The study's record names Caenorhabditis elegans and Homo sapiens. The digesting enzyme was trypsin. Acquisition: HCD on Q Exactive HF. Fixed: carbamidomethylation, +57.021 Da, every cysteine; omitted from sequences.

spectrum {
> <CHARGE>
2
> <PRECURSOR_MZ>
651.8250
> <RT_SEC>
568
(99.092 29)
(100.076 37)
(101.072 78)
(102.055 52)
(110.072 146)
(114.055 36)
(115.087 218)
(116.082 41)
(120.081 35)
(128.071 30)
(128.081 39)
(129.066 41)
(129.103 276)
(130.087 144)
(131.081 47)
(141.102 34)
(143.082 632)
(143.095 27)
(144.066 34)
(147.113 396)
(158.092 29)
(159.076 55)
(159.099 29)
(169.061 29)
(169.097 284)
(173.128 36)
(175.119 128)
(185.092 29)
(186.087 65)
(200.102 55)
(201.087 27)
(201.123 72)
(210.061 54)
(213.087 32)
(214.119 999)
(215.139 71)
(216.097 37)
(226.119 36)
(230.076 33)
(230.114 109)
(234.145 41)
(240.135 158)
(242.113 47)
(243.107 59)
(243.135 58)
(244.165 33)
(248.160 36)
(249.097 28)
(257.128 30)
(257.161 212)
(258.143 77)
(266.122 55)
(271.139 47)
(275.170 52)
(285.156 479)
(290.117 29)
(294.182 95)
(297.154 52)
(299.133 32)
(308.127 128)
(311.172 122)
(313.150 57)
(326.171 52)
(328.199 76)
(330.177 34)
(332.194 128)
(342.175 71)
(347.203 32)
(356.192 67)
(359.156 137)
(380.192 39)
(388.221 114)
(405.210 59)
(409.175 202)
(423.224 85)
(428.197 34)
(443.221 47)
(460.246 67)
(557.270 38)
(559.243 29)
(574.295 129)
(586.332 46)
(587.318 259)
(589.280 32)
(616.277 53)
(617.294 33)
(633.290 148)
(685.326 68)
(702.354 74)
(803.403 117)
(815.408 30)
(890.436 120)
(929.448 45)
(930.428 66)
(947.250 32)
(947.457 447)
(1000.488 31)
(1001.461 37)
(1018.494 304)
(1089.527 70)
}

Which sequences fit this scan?
AAAAAGSTQNQGQK, 99%

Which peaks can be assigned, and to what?
y1 +K	147.113
y2 +Q	275.170
y3 +G	332.194
y4 +Q	460.246
y5 +N	574.295
y6 +Q	702.354
y7 +T	803.403
y8 +S	890.436
y9 +G	947.457
y10 +A	1018.494
y11 +A	1089.527
b2 +AA	143.082
b3 +A	214.119
b4 +A	285.156
b5 +A	356.192
y1-H2O	129.103
y1-NH3	130.087
y2-H2O	257.161
y2-NH3	258.143
y4-NH3	443.221
y5-NH3	557.270
y6-NH3	685.326
y9-H2O	929.448
y9-NH3	930.428
y10-H2O	1000.488
y10-NH3	1001.461
a2	115.087
a5	328.199
int AG	129.066
int QG-CO	158.092
int QG	186.087
int AAG	200.102
int AGS	216.097
int TQ	230.114
int QN	243.107
int AAAG	271.139
imm(Q)	101.072

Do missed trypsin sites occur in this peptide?
No missed sites.